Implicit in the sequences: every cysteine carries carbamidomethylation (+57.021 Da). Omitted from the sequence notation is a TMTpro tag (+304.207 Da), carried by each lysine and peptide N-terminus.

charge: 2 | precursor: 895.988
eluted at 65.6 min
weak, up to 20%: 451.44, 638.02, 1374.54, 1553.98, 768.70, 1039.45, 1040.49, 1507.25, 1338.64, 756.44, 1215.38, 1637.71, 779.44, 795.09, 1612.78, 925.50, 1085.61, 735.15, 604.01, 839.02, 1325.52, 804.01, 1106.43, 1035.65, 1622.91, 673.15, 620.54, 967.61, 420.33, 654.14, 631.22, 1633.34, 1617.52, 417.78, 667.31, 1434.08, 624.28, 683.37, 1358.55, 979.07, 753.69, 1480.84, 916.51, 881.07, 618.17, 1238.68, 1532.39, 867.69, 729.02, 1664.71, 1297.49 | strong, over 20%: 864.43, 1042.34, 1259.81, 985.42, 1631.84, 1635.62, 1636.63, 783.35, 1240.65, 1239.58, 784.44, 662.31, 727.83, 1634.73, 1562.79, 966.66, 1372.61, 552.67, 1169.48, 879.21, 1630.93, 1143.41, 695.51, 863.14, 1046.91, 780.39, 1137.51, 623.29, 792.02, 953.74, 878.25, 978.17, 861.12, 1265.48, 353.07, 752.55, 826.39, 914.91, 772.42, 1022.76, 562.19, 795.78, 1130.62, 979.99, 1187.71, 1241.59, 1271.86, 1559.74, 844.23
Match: DIEYVDEATK, probable
Mods: only the fixed ones
Molecular formula: C67[13C]14H129N13[15N]4O27
Share of listed intensity explained: 13%
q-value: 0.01
Source protein: Epiplakin (Eppk1, Q8R0W0)
Residues: 2099-2108
Organism: Mus musculus
Order not shown by the fragments: I2-E3
Explained peaks: b8 = 1239.58; b3 = 662.31; y6 = 966.66; y2 = 552.67; y3 = 623.29; y4 = 752.55; y1 = 451.44; b6 = 1039.45; y6 isotope = 967.61; b1 = 420.33; y3 isotope = 624.28; y4 isotope = 753.69; y5 = 867.69

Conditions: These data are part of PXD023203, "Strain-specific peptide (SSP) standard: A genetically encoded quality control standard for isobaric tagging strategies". Taxonomy: Mus musculus. Recorded for this sample: material: liver; mixed channels: liver from 8 mouse strains (129S1/SvImJ, A/J, C57BL/6J, CAST/EiJ, NOD/ShiLtJ, NZO/HlLtJ, PWK/PhJ, WSB/EiJ). The peptides result from digestion with trypsin. Data were collected with CID fragmentation on Orbitrap Eclipse. Fragment tolerance: 0.5 m/z.